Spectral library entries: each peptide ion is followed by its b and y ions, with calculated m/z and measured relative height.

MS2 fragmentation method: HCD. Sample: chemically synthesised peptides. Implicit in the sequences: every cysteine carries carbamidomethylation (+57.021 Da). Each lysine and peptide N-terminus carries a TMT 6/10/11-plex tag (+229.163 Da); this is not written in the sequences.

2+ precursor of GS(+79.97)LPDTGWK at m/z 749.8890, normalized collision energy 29
287.192  28 = b1
376.276  45 = y1
454.190  38 = b2
466.756  3 = y6²⁺
562.355  13 = y2
567.274  13 = b3
619.377  23 = y3
720.424  100 = y4
779.354  29 = b5
835.451  6 = y5
880.401  1 = b6
932.504  98 = y6
1045.588  34 = y7
1123.502  4 = b8

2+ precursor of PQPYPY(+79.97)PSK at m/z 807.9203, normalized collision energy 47
327.223  7 = b1
376.276  42 = y1
450.725  2 = y5²⁺
455.282  100 = b2
463.308  11 = y2
552.334  8 = b3
560.361  95 = y3
715.398  15 = b4
803.390  6 = y4
900.443  15 = y5
1055.480  1 = b6
1063.506  2 = y6
1160.559  1 = y7

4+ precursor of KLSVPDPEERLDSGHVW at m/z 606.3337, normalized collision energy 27
205.097  8 = y1
304.166  13 = y2
394.276  1 = b3²⁺
443.810  6 = b4²⁺
549.770  6 = y9²⁺
549.850  100 = b6²⁺
613.352  6 = b12³⁺
642.363  1 = b13³⁺
661.370  17 = b14³⁺
662.818  41 = y11²⁺
707.056  50 = b15³⁺
740.079  6 = b16³⁺

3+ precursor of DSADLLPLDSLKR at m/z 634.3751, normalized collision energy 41
175.119  18 = y1
345.197  13 = b1
366.750  42 = y4²⁺
424.264  2 = y5²⁺
432.229  7 = b2
503.266  7 = b3
529.332  18 = y7²⁺
532.377  1 = y2
585.874  3 = y8²⁺
618.293  100 = b4
642.416  6 = y9²⁺
731.377  42 = b5
732.493  10 = y4
778.964  2 = y12²⁺
844.461  19 = b6
847.520  4 = y5
864.003  4 = b12²⁺
960.604  2 = y6
1057.657  24 = y7
1169.625  2 = b9

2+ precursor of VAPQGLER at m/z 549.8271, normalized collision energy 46
175.119  100 = y1
304.162  6 = y2
329.239  61 = b1
400.276  86 = b2
417.246  2 = y3
474.267  11 = y4
497.328  3 = b3
602.326  3 = y5
625.387  17 = b4
682.409  31 = b5
699.378  22 = y6
770.416  24 = y7
795.493  4 = b6